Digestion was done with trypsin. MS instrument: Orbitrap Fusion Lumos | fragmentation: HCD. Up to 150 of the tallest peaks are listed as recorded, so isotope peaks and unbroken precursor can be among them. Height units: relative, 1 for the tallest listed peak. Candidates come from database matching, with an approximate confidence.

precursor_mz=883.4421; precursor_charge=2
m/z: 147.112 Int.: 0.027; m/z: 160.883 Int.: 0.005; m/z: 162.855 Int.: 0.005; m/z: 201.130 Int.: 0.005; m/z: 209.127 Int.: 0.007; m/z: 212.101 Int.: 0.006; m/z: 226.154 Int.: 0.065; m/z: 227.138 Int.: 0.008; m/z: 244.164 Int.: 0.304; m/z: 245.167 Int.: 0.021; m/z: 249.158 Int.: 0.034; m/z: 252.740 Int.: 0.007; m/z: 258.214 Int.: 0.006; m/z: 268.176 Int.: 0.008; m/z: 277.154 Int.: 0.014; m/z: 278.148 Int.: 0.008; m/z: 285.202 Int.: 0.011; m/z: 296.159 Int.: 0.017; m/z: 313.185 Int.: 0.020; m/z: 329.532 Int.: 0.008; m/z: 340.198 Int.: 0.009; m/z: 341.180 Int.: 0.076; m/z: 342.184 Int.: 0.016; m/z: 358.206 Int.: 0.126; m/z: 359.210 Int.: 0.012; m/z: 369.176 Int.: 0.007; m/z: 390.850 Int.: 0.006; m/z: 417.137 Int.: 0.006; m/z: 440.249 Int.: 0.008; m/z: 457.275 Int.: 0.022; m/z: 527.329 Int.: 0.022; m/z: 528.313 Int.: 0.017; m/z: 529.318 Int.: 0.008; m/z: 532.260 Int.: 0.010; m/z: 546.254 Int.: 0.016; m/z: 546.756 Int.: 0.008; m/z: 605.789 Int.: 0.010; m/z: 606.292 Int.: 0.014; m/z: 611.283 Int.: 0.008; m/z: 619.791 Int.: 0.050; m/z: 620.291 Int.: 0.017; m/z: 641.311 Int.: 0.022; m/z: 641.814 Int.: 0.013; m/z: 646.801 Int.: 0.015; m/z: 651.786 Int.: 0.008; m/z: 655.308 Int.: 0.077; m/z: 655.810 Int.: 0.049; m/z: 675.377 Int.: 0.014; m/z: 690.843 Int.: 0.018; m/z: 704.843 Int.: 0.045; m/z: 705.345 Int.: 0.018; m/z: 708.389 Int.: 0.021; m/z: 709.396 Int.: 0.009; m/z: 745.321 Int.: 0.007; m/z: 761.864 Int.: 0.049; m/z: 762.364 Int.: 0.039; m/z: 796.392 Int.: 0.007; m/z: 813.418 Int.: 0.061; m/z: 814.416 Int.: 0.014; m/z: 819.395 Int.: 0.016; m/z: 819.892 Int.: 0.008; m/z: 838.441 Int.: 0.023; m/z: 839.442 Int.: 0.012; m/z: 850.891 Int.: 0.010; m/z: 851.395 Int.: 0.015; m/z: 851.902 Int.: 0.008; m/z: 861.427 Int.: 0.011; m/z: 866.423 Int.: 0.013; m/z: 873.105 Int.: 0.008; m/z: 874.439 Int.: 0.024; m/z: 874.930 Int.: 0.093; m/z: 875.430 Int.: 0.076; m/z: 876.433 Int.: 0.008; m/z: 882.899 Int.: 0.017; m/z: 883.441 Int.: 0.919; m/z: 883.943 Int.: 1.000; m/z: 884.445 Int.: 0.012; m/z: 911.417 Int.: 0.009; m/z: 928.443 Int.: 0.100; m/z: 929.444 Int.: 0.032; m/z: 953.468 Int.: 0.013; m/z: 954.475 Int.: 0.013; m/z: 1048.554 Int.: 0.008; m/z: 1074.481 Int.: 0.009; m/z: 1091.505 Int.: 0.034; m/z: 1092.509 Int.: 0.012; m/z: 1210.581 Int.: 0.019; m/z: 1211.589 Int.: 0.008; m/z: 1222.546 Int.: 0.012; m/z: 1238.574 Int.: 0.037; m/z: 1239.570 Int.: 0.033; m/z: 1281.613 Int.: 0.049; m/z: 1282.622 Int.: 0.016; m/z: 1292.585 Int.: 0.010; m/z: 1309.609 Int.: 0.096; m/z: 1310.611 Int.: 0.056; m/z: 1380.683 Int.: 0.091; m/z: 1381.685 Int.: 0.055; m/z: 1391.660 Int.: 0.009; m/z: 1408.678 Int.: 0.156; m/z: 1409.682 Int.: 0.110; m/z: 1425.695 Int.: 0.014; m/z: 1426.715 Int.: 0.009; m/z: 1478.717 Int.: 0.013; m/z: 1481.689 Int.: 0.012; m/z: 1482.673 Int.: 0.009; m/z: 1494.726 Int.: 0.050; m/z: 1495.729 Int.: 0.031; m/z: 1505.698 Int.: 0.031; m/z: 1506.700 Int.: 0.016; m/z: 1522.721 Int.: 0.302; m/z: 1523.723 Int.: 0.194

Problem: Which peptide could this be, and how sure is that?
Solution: KRLENGDDYFAVNPK
Probability: 99%

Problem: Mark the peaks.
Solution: y1 (147.11), int. NP (212.10), y2-H2O (226.15), y2-NH3 (227.14), y2 (244.16), y2 13C (245.17), b2-NH3 (268.18), b2 (285.20), y3-H2O (340.20), y3-NH3 (341.18), y3-NH3 13C (342.18), y3 (358.21), y3 13C (359.21), y4-NH3 (440.25), y4 (457.28), b4 (527.33), y5 (528.31), y5 13C (529.32), b9 2+ (546.25), b9 2+ 13C (546.76), b10-NH3 2+ (611.28), b10 2+ (619.79), b10 2+ 13C (620.29), b11-NH3 2+ (646.80), b11 2+ (655.31), b11 2+ 13C (655.81), y6 (675.38), b12 2+ (704.84), b12 2+ 13C (705.35), b13 2+ (761.86), b13 2+ 13C (762.36), b7-NH3 (796.39), b7 (813.42), b7 13C (814.42), y14 2+ (819.40), y14 2+ 13C (819.89), y7 (838.44), y7 13C (839.44), prec-H2O 2+ (874.44), prec-NH3 2+ (874.93), prec-NH3 2+ 13C (875.43), prec 2+ (883.44), prec 2+ 13C (883.94), prec 2+ 13C2 (884.45), b8-NH3 (911.42), b8 (928.44), b8 13C (929.44), y8 (953.47), y8 13C (954.48), b9-NH3 (1074.48), b9 (1091.51), b9 13C (1092.51), a10 (1210.58), a10 13C (1211.59), b10 (1238.57), b10 13C (1239.57), a11 (1281.61), a11 13C (1282.62), b11-NH3 (1292.59), b11 (1309.61), b11 13C (1310.61), a12 (1380.68), a12 13C (1381.69), b12-NH3 (1391.66), b12 (1408.68), b12 13C (1409.68), y13 (1481.69), a13 (1494.73), a13 13C (1495.73), b13-NH3 (1505.70), b13-NH3 13C (1506.70), b13 (1522.72), b13 13C (1523.72)

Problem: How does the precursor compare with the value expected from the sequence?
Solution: Calc. m/z 883.4470, error -5.6 ppm.

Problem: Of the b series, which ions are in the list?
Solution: b2, b4, b7, b8, b9, b10, b11, b12 and b13.